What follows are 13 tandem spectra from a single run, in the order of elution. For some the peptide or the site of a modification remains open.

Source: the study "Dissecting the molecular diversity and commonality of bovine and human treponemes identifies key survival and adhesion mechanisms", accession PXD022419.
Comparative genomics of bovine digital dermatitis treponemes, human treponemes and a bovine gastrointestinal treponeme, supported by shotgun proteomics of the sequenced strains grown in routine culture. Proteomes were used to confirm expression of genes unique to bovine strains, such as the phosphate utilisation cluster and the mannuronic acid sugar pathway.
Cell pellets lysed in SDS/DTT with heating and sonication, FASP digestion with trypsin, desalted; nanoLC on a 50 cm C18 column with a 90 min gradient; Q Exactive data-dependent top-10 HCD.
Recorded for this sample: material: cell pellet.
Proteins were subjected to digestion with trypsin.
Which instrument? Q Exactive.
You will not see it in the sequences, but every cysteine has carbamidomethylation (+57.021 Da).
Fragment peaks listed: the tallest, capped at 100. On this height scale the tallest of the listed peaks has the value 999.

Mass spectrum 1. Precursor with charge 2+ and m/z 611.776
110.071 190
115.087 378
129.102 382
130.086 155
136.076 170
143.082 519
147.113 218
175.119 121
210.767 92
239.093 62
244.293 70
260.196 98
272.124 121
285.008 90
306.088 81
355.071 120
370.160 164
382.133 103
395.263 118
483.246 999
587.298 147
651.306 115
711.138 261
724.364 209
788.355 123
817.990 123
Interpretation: AAEYHEDM[+15.9949]IK
Confidence: 0.99
Monoisotopic mass: 1221.5336 Da
Explained intensity: 56%
Annotated peaks: [(147.11, "y1+ +K"), (260.20, "y2+ +I"), (651.31, "y5+ +EDM[+15.9949]"), (788.36, "y6+ +H"), (143.08, "b2+ +AA"), (272.12, "b3+ +E"), (129.10, "y1-H2O+"), (130.09, "y1-NH3+"), (587.30, "y5-CH4SO+"), (724.36, "y6-CH4SO+"), (115.09, "a2+"), (382.13, "int. HED"), (110.07, "Imm-H"), (136.08, "Imm-Y")]

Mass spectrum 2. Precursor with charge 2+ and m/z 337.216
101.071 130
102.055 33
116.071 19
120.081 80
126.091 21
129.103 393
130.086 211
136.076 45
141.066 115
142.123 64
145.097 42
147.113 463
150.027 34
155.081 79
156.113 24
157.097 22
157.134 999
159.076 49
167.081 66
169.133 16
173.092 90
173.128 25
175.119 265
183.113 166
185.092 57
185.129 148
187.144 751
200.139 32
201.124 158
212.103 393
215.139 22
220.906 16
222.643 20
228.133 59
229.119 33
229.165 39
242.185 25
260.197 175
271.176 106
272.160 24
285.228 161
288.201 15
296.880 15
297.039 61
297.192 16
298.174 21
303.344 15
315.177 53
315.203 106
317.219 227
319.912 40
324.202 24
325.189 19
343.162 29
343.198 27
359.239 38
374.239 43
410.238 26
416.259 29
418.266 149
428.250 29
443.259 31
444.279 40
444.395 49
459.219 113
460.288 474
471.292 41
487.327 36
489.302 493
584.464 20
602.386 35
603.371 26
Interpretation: ALATGLK
Confidence: 0.95
Monoisotopic mass: 672.4170 Da
Explained intensity: 45%
Annotated peaks: [(147.11, "y1+ +K"), (260.20, "y2+ +L"), (317.22, "y3+ +G"), (418.27, "y4+ +T"), (489.30, "y5+ +A"), (602.39, "y6+ +L"), (185.13, "b2+ +AL"), (129.10, "y1-H2O+"), (130.09, "y1-NH3+"), (242.19, "y2-H2O+"), (201.12, "y4-NH3++"), (471.29, "y5-H2O+"), (157.13, "a2+"), (272.16, "int. TGL"), (343.20, "int. LATG")]

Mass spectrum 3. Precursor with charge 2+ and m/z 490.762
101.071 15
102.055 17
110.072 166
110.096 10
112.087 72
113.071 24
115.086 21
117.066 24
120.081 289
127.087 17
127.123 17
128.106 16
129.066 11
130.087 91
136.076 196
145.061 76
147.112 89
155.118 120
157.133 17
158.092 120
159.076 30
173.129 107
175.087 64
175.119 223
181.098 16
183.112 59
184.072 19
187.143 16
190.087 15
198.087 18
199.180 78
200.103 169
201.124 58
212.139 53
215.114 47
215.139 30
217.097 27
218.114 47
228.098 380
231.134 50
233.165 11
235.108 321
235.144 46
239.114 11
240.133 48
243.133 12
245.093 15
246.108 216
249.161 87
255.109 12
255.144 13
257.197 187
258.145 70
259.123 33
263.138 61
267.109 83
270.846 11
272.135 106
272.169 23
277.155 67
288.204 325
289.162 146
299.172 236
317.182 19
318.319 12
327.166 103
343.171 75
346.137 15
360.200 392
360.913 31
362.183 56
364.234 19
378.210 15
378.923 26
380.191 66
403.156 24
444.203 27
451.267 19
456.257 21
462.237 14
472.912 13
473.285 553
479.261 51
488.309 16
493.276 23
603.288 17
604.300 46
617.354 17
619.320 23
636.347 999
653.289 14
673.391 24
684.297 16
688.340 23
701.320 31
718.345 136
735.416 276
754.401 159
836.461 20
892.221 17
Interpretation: SGTYGINLR
Confidence: 0.25
Other candidates: SGYTGINLR, probability 0.10
The order of two neighbouring residues is in doubt.
Annotated peaks for the first candidate: [(175.12, "y1+ +R"), (288.20, "y2+ +L"), (735.42, "y6+"), (836.46, "y7+ +T"), (145.06, "b2+ +SG"), (246.11, "b3+ +T"), (158.09, "y1-NH3+"), (228.10, "b3-H2O+"), (117.07, "a2+"), (218.11, "a3+"), (112.09, "Imm-R-NH3"), (136.08, "Imm-Y")]
Likely also present: LIHELVEK, charge 2, m/z 490.79; its peaks: y1+ 147.11, b3+ 364.23, y4+ 488.31, b4+ 493.28, y5+ 617.35

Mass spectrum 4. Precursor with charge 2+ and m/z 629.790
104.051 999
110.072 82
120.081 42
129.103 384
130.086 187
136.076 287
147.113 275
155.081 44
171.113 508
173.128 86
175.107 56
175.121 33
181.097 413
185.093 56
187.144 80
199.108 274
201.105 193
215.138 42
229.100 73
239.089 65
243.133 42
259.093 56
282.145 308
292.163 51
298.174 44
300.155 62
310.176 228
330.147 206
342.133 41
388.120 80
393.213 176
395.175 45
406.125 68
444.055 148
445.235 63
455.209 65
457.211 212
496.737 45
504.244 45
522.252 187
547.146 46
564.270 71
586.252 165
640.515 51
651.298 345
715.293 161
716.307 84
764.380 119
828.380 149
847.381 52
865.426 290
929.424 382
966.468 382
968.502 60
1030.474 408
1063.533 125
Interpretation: MPTTIEEM[+15.9949]YK
Confidence: 0.99
Monoisotopic mass: 1257.5621 Da
Explained intensity: 82%
Annotated peaks: [(147.11, "y1+ +K"), (310.18, "y2+ +Y"), (457.21, "y3+ +M[+15.9949]"), (586.25, "y4+ +E"), (715.29, "y5+ +E"), (828.38, "y6+ +I"), (929.42, "y7+ +T"), (1030.47, "y8+ +T"), (564.27, "y9++ +P"), (229.10, "b2+ +MP"), (330.15, "b3+ +T"), (129.10, "y1-H2O+"), (130.09, "y1-NH3+"), (292.16, "y2-H2O+"), (393.21, "y3-CH4SO+"), (522.25, "y4-CH4SO+"), (651.30, "y5-CH4SO+"), (764.38, "y6-CH4SO+"), (865.43, "y7-CH4SO+"), (1063.53, "y9-CH4SO+"), (201.11, "a2+"), (171.11, "int. PT-CO"), (181.10, "int. PT-H2O"), (187.14, "int. TI-CO"), (199.11, "int. PT"), (215.14, "int. TI"), (243.13, "int. IE"), (259.09, "int. EE"), (282.15, "int. PTT-H2O"), (300.16, "int. PTT"), (388.12, "int. EEM[+15.9949]-H2O"), (406.13, "int. EEM[+15.9949]"), (104.05, "Imm-M"), (136.08, "Imm-Y")]

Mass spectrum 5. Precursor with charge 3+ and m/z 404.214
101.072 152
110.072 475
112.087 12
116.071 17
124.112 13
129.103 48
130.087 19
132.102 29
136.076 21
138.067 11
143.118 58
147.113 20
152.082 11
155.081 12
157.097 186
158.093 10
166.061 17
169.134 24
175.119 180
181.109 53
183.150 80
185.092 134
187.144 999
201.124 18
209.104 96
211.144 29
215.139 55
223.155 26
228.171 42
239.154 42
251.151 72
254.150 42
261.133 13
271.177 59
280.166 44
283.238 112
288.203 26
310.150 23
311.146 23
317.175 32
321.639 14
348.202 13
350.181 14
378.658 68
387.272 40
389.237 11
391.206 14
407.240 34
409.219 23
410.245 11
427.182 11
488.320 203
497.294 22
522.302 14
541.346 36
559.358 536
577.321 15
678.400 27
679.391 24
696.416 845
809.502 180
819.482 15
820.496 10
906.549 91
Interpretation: no confident match
Some peaks fit a peptide that may have been co-isolated: TISPLHATVLR, charge 3, m/z 403.24; its peaks: y1+ 175.12, b2+ 215.14, y2+ 288.20, y3+ 387.27, y4+ 488.32, y5+ 559.36, y6+ 696.42, y7+ 809.50, y8+ 906.55

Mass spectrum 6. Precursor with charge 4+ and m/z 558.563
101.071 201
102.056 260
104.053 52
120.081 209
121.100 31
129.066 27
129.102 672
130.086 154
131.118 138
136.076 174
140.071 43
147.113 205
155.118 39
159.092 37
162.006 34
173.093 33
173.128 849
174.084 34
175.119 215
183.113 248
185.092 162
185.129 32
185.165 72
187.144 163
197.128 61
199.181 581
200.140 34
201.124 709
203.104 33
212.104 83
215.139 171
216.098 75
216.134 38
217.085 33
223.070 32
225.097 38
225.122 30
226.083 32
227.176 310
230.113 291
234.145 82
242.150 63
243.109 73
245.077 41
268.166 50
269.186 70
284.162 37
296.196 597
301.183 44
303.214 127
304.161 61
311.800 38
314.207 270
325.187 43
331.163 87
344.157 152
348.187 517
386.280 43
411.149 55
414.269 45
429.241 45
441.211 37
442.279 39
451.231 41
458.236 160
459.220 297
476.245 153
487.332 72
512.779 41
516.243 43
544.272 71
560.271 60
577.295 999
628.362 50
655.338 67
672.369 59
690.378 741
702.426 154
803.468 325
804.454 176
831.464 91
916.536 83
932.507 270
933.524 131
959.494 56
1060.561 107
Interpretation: KATIVDETTVLQTENTAIRK
Confidence: 0.90
Monoisotopic mass: 2230.2169 Da
Explained intensity: 21%
Annotated peaks: [(147.11, "y1+ +K"), (303.21, "y2+ +R"), (487.33, "y4+ +AI"), (702.43, "y6+ +NT"), (831.46, "y7+ +E"), (932.51, "y8+ +T"), (1060.56, "y9+ +Q"), (200.14, "b2+ +KA"), (301.18, "b3+ +T"), (414.27, "b4+ +I"), (628.36, "b6+ +VD"), (959.49, "b9+ +ETT"), (129.10, "y1-H2O+"), (130.09, "y1-NH3+"), (183.11, "b2-NH3+"), (284.16, "b3-NH3+"), (101.07, "Imm-Q"), (102.06, "Imm-E")]
Likely also present: ISIIITQNSK, charge 2, m/z 558.84; its peaks: b2+ 201.12, y2+ 234.15, b3+ 314.21, y3+ 348.19, y4+ 476.25, y5+ 577.30, y6+ 690.38, y8+ 916.54

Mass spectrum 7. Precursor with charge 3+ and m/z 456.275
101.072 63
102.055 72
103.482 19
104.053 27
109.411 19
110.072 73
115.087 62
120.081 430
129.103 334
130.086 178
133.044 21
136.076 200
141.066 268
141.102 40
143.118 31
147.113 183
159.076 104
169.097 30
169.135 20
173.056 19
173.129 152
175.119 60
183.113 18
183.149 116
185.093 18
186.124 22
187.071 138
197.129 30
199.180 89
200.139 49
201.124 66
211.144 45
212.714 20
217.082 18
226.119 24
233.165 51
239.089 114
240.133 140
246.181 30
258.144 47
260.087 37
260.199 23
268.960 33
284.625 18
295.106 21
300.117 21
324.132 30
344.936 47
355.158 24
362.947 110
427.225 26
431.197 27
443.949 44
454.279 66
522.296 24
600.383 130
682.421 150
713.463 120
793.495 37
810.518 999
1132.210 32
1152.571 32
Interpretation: ADGSIIPLSRPLK
Confidence: 0.95
Monoisotopic mass: 1365.7980 Da
Explained intensity: 46%
Annotated peaks: [(147.11, "y1+ +K"), (260.20, "y2+ +L"), (600.38, "y5+ +SRP"), (713.46, "y6+ +L"), (810.52, "y7+ +P"), (187.07, "b2+ +AD"), (129.10, "y1-H2O+"), (130.09, "y1-NH3+"), (793.50, "y7-NH3+"), (159.08, "a2+"), (240.13, "int. GSI-H2O"), (258.14, "int. GSI"), (260.09, "int. DGS"), (454.28, "int. PLSR")]

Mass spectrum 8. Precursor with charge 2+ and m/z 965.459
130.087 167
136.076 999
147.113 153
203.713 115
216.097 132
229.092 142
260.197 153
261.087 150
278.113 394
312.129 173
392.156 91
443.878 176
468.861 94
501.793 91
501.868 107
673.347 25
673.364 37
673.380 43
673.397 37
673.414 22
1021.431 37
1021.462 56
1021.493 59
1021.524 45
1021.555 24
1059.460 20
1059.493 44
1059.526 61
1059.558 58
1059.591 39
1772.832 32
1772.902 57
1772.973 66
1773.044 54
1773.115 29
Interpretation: YNNTLM[+15.9949]GVNM[+15.9949]SGENLLK
Confidence: 0.90
Monoisotopic mass: 1928.8972 Da
Explained intensity: 62%
Annotated peaks: [(147.11, "y1+ +K"), (260.20, "y2+ +L"), (673.38, "y6+"), (1021.49, "y9+ +NM[+15.9949]S"), (278.11, "b2+ +YN"), (392.16, "b3+ +N"), (130.09, "y1-NH3+"), (261.09, "b2-NH3+"), (216.10, "int. NT"), (229.09, "int. NN"), (136.08, "Imm-Y")]

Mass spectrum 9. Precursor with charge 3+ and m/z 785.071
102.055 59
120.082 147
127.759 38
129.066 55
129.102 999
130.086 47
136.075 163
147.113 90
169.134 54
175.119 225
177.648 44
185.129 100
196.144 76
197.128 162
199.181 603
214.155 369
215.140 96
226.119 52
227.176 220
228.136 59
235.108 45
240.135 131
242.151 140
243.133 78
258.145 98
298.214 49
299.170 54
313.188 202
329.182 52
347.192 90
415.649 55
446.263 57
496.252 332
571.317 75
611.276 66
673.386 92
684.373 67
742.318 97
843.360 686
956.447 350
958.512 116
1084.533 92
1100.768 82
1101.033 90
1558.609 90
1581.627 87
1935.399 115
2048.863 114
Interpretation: LIAEKLEIDEDKITMDSSFR
Confidence: 0.90
Monoisotopic mass: 2352.1883 Da
Explained intensity: 41%
Annotated peaks: [(175.12, "y1+ +R"), (496.25, "y4+ +SSF"), (611.28, "y5+ +D"), (742.32, "y6+ +M"), (843.36, "y7+ +T"), (956.45, "y8+ +I"), (1084.53, "y9+ +K"), (227.18, "b2+ +LI"), (298.21, "b3+ +A"), (199.18, "a2+"), (329.18, "int. AEK"), (102.06, "Imm-E"), (120.08, "Imm-F")]
Likely also present: QIAINAGLDGAVVAEK, charge 2, m/z 784.94; its peaks: y1+ 147.11, b2+ 242.15, b3+ 313.19, y3+ 347.19, y4+ 446.26, y7+ 673.39

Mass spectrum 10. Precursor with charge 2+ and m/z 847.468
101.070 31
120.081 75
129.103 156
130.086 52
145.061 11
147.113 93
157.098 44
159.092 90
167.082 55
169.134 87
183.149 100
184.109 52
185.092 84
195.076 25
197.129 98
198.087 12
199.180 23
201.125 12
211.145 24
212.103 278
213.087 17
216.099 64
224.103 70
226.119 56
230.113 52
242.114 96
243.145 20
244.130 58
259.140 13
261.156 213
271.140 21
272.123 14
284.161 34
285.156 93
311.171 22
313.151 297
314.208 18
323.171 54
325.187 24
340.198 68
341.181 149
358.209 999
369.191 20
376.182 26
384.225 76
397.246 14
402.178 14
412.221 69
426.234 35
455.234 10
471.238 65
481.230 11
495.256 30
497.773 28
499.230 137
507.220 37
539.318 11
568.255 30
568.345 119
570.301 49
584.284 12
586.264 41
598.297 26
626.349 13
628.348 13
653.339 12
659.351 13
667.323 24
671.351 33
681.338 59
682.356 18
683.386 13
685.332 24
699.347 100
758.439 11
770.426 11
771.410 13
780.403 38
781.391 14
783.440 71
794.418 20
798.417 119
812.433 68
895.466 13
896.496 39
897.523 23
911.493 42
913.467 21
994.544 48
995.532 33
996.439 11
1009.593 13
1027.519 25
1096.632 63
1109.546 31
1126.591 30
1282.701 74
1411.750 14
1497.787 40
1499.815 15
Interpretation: VPSGAWSLITNPIPNK
Confidence: 0.98
Monoisotopic mass: 1692.9199 Da
Explained intensity: 77%
Annotated peaks: [(147.11, "y1+ +K"), (261.16, "y2+ +N"), (358.21, "y3+ +P"), (568.35, "y5+ +PI"), (783.44, "y7+ +TN"), (1009.59, "y9+ +LI"), (1096.63, "y10+ +S"), (1282.70, "y11+ +W"), (1497.79, "y14+ +SGA"), (197.13, "b2+ +VP"), (284.16, "b3+ +S"), (341.18, "b4+ +G"), (412.22, "b5+ +A"), (598.30, "b6+ +W"), (685.33, "b7+ +S"), (798.42, "b8+ +L"), (911.49, "b9+ +I"), (1126.59, "b11+ +TN"), (129.10, "y1-H2O+"), (130.09, "y1-NH3+"), (243.15, "y2-H2O+"), (244.13, "y2-NH3+"), (340.20, "y3-H2O+"), (323.17, "b4-H2O+"), (667.32, "b7-H2O+"), (780.40, "b8-H2O+"), (994.54, "b10-H2O+"), (169.13, "a2+"), (384.23, "a5+"), (570.30, "a6+"), (145.06, "int. SG"), (157.10, "int. PS-CO"), (167.08, "int. PS-H2O"), (183.15, "int. PI-CO"), (184.11, "int. NP-CO"), (185.09, "int. PS"), (198.09, "int. TN-H2O"), (201.13, "int. SL"), (211.15, "int. PI"), (212.10, "int. NP"), (216.10, "int. TN"), (224.10, "int. PSG-H2O"), (242.11, "int. PSG"), (313.15, "int. TNP"), (314.21, "int. SLI"), (325.19, "int. NPI"), (402.18, "int. SGAW"), (426.23, "int. ITNP"), (499.23, "int. PSGAW"), (586.26, "int. PSGAWS"), (159.09, "Imm-W")]

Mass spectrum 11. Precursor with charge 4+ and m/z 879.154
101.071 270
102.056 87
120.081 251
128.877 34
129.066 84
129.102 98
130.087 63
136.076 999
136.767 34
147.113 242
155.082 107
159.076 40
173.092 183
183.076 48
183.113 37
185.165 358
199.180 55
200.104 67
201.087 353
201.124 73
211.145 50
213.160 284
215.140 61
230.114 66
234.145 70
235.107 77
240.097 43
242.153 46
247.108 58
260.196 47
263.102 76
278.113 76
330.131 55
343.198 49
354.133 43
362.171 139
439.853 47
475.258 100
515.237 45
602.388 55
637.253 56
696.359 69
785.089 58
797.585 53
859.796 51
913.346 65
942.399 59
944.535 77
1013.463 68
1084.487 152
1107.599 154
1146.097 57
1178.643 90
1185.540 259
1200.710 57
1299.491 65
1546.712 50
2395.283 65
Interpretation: AEEAENSAQYEQSYGGYTSAAQAYNDLTQIIK
Confidence: 0.90
Monoisotopic mass: 3512.5856 Da
Explained intensity: 48%
Annotated peaks: [(147.11, "y1+ +K"), (260.20, "y2+ +I"), (602.39, "y5+ +TQI"), (944.54, "y8+ +NDL"), (1107.60, "y9+ +Y"), (1178.64, "y10+ +A"), (201.09, "b2+ +AE"), (330.13, "b3+ +E"), (129.10, "y1-H2O+"), (130.09, "y1-NH3+"), (183.08, "b2-H2O+"), (913.35, "b9-NH3+"), (173.09, "a2+"), (230.11, "int. SAA"), (278.11, "int. YGG"), (343.20, "int. LTQ"), (101.07, "Imm-Q"), (102.06, "Imm-E"), (136.08, "Imm-Y")]

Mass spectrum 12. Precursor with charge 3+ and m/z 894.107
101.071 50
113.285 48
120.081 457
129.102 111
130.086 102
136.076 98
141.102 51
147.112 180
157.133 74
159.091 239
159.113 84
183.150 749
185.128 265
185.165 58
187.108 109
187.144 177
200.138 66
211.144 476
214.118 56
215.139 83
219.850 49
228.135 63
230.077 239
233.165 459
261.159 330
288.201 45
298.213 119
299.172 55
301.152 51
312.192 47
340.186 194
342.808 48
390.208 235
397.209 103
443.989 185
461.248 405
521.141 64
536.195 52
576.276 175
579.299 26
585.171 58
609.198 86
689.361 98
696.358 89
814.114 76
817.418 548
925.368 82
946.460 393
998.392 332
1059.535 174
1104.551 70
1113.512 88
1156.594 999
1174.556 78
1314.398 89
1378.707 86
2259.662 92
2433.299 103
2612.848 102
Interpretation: LFEAQM[+15.9949]M[+15.9949]DLSVNIPLEGALDAGWK
Confidence: 0.90
Monoisotopic mass: 2679.2924 Da
Explained intensity: 69%
Annotated peaks: [(147.11, "y1+ +K"), (576.28, "y5+"), (689.36, "y6+ +L"), (817.42, "y8+ +GA"), (946.46, "y9+ +E"), (1059.54, "y10+ +L"), (1156.59, "y11+ +P"), (261.16, "b2+ +LF"), (998.39, "b8+"), (129.10, "y1-H2O+"), (130.09, "y1-NH3+"), (233.17, "a2+"), (157.13, "int. AL-CO"), (159.11, "int. SV-CO"), (183.15, "int. IP-CO"), (185.13, "int. AL"), (187.11, "int. SV"), (200.14, "int. NI-CO"), (211.14, "int. IP"), (214.12, "int. VN"), (228.14, "int. NI"), (301.15, "int. SVN"), (340.19, "int. PLE"), (397.21, "int. PLEG"), (101.07, "Imm-Q"), (120.08, "Imm-F"), (159.09, "Imm-W")]

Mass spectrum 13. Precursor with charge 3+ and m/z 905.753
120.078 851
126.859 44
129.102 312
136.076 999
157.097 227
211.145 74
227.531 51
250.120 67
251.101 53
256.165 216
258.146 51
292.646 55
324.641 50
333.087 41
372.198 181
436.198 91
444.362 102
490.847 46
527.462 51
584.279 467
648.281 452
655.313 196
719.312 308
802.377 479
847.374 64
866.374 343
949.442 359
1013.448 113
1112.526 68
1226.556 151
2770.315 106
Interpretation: GVVFSDDGSIVSYVNYFFAPDM[+15.9949]NR
Confidence: 0.90
Monoisotopic mass: 2714.2323 Da
Explained intensity: 63%
Annotated peaks: [(436.20, "y3+ +M[+15.9949]NR"), (648.28, "y5+ +PD"), (324.64, "y5++"), (719.31, "y6+ +A"), (866.37, "y7+ +F"), (1013.45, "y8+ +F"), (157.10, "b2+ +GV"), (256.17, "b3+ +V"), (372.20, "y3-CH4SO+"), (584.28, "y5-CH4SO+"), (655.31, "y6-CH4SO+"), (1226.56, "y10-CH4SO+"), (129.10, "a2+"), (251.10, "int. SY"), (258.15, "int. GSI"), (136.08, "Imm-Y")]